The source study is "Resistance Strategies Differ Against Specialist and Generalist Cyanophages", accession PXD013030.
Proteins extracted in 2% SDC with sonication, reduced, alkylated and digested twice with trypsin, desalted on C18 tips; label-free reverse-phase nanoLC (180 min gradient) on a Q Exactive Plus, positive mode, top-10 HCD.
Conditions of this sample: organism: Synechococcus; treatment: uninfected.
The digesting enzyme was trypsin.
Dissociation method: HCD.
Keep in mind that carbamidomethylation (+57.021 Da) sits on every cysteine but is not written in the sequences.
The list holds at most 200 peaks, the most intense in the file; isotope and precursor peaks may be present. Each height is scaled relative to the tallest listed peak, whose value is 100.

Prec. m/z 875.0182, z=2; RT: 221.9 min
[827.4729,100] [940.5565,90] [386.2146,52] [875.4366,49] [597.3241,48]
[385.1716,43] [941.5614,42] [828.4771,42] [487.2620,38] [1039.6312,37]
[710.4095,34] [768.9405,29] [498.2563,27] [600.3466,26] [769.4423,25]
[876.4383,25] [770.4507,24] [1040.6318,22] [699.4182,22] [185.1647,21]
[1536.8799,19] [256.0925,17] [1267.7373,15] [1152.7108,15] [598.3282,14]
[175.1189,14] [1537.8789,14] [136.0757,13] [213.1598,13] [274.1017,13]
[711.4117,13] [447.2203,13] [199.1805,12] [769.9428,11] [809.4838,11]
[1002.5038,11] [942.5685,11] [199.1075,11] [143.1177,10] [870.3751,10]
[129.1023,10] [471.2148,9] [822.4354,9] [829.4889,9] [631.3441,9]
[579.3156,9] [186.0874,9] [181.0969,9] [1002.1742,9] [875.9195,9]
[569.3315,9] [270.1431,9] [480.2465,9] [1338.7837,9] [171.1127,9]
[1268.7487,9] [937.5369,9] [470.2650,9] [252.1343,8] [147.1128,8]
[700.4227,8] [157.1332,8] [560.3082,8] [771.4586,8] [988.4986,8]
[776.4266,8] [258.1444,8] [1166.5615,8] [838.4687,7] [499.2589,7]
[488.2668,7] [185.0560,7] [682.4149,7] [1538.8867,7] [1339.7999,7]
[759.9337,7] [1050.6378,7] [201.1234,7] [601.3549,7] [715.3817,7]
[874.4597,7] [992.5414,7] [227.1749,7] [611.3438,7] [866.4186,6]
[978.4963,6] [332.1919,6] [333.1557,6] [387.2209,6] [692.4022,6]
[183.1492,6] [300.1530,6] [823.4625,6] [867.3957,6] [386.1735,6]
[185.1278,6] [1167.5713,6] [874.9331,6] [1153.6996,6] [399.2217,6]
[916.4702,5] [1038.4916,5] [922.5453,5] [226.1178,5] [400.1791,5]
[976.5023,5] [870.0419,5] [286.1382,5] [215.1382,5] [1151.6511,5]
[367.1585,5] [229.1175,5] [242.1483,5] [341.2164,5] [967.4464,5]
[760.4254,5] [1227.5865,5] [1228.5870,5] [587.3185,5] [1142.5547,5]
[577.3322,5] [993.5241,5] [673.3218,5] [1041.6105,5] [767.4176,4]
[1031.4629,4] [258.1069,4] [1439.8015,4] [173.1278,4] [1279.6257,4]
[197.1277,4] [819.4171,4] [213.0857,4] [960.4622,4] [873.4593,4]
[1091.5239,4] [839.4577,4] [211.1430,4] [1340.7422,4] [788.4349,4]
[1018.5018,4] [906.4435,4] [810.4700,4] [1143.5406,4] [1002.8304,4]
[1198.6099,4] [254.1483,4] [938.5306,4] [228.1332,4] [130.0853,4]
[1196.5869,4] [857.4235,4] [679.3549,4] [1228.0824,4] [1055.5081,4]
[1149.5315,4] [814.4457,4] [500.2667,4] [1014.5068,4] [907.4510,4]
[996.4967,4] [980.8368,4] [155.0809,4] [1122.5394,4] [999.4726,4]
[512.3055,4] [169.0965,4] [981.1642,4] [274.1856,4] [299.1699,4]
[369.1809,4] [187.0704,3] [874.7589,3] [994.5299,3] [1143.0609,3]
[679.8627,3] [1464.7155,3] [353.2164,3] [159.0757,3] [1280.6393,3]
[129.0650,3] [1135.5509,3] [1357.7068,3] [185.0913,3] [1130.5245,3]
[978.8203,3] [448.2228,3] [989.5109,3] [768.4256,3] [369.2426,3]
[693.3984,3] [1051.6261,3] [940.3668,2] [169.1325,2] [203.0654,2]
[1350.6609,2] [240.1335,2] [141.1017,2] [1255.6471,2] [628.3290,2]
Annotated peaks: 827.4729: y9, 940.5565: y10, 386.2146: y4, 597.3241: b6, 385.1716: int. PTAD, 941.5614: y10 iso1, 828.4771: y9 iso1, 487.2620: y5, 1039.6312: y11, 710.4095: b7, 768.9405: y16 2+, 498.2563: int. PTADL, 600.3466: y6, 769.4423: y16 2+ iso1, 1040.6318: y11 iso1, 699.4182: y7, 185.1647: a2, 1536.8799: y16, 1267.7373: y13, 1152.7108: y12, 598.3282: b6 iso1, 175.1189: y1, 1537.8789: y16 iso1, 213.1598: b2, 711.4117: b7 iso1, 769.9428: y16 2+ iso2, 809.4838: b8, 942.5685: y10 iso2, 199.1075: int. PT, 143.1177: int. IG-CO, 579.3156: b6-H2O, 181.0969: int. PT-H2O, 569.3315: a6, 270.1431: int. PTA, 1338.7837: y14, 171.1127: int. IG, 1268.7487: y13 iso1, 252.1343: int. PTA-H2O, 700.4227: y7 iso1, 499.2589: int. PTADL iso1, 488.2668: y5 iso1, 682.4149: a7, 1538.8867: y16 iso2, 759.9337: y16-H2O 2+, 201.1234: int. DL-CO, 601.3549: y6 iso1, 387.2209: y4 iso1, 692.4022: b7-H2O, 300.1530: int. ADL, 386.1735: int. PTAD iso1, 399.2217: int. ADLV, 215.1382: int. LT, 229.1175: int. DL, 242.1483: int. IGA, 341.2164: int. VIGA, 760.4254: y16-NH3 2+, 197.1277: int. VP, 228.1332: int. GAV, 500.2667: int. PTADL iso2, 155.0809: int. PG, 187.0704: int. AD, 159.0757: int. AD-CO, 129.0650: int. GA, 169.1325: int. VP-CO
Proposed peptide: LVPTADLVIGAVLTPGGR
Probability correct: 99%
Alternative assignments: none
Error: +1.3 ppm
Intensity explained: 57%
Backbone bonds with an ion: 12 of 17
Observed mass: 1748.022 Da
Order not shown by the fragments: L1-V2, P3-T4, G10-A11, P15-G17